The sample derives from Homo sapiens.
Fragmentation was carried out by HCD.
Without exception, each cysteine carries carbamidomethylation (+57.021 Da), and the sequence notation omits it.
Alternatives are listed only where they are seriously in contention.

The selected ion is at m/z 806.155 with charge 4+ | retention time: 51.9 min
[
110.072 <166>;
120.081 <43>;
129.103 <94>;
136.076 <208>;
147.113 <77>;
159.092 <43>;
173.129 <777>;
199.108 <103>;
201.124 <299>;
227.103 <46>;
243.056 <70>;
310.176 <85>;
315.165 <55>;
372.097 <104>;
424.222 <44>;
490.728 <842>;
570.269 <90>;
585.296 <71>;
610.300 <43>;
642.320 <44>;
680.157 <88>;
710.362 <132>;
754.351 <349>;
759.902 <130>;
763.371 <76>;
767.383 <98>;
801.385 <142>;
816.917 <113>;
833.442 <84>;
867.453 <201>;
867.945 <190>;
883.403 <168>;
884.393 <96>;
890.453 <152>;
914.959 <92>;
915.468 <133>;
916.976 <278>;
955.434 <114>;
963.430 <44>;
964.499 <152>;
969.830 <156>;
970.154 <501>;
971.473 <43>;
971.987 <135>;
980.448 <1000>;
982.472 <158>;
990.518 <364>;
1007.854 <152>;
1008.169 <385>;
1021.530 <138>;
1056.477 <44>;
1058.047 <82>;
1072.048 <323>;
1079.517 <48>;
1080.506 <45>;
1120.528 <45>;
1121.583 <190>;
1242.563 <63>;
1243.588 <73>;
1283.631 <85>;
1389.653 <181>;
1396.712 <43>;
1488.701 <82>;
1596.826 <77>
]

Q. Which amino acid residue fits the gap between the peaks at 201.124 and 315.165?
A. Measured gap 114.041 versus residue mass 114.043: a match to asparagine (N).

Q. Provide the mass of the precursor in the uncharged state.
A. Result 3220.591 Da; calc: (m/z − 1.00728) × 4.

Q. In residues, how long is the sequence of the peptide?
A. 28 residues long.

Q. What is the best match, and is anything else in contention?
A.
  SLNPSRPSSSELVELHVFYVPEGSWNYK [0.99]

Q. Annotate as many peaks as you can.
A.
- 147.113: y1
- 310.176: y2
- 424.222: y3
- 610.300: y4
- 754.351: y6
- 883.403: y7
- 980.448: y8
- 490.728: y8 2+
- 1079.517: y9
- 1242.563: y10
- 1389.653: y11
- 1488.701: y12
- 969.830: y25 3+
- 201.124: b2
- 315.165: b3
- 1596.826: b15
- 867.453: b16 2+
- 916.976: b17 2+
- 990.518: b18 2+
- 1072.048: b19 2+
- 1121.583: b20 2+
- 971.473: b26 3+
- 129.103: y1-H2O
- 963.430: y8-NH3
- 1396.712: y24-H2O 2+
- 173.129: a2
- 199.108: int(PE-CO)
- 227.103: int(PE)
- 110.072: immonium H
- 120.081: immonium F
- 136.076: immonium Y
- 159.092: immonium W

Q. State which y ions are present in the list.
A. y1, y2, y3, y4, y6, y7, y8, y9, y10, y11, y12 and y25.